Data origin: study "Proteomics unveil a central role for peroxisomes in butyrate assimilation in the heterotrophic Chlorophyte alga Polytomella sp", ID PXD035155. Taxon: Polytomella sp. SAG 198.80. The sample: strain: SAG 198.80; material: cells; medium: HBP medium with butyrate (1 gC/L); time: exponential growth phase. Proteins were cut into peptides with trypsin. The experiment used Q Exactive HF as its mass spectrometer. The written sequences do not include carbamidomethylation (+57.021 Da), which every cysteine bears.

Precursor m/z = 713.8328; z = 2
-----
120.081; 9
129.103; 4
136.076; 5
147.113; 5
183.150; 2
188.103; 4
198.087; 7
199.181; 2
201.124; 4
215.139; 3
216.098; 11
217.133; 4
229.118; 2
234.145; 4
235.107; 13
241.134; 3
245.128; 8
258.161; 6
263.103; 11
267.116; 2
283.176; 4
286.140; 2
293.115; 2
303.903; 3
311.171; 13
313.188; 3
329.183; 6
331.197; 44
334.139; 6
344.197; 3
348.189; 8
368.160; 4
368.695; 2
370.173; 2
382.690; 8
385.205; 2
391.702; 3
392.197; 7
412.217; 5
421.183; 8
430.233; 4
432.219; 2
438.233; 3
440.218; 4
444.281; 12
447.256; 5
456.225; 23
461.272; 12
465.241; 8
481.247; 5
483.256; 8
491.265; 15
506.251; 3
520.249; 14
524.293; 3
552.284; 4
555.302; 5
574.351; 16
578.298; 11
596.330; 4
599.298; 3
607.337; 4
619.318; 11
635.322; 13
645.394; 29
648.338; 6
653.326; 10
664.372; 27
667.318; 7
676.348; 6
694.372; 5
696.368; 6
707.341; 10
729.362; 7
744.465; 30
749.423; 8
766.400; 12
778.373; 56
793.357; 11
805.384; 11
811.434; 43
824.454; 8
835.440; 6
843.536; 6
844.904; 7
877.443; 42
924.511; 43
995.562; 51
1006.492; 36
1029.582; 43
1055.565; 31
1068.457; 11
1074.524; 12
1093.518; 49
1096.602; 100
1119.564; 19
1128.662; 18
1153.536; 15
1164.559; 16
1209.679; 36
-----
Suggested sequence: DFASEVAEMVGGSK [secure, 99%]
Mods: none | Precursor mass error: +4.5 ppm | Intensity explained: 22% | Bond coverage: 11 of 13 | Protein match: Elongation factor Ts, mitochondrial (EFTS, A0A7S0UP34) | Position in protein: 341-354 | Residues the ladder does not order: D1-F2
Fragment matches:
m/z 778.373: y_8
m/z 1093.518: y_11
m/z 877.443: y_9
m/z 1006.492: y_10
m/z 1164.559: y_12
m/z 235.107: a_2
m/z 578.298: y_6
m/z 263.103: b_2
m/z 707.341: y_7
m/z 120.081: F immonium
m/z 348.189: y_4
m/z 334.139: b_3
m/z 447.256: y_5
m/z 147.113: y_1
m/z 234.145: y_2
m/z 129.103: y_1-H2O
m/z 430.233: y_5-NH3
Likely co-fragmented peptide: FPFVPGHEVVGEVVAIGASVK/3 at m/z 713.39, with b_2 245.128, b_3 392.197, y_5 461.272, b_4 491.265, y_6 574.351, y_7 645.394, y_8 744.465, y_12 1128.662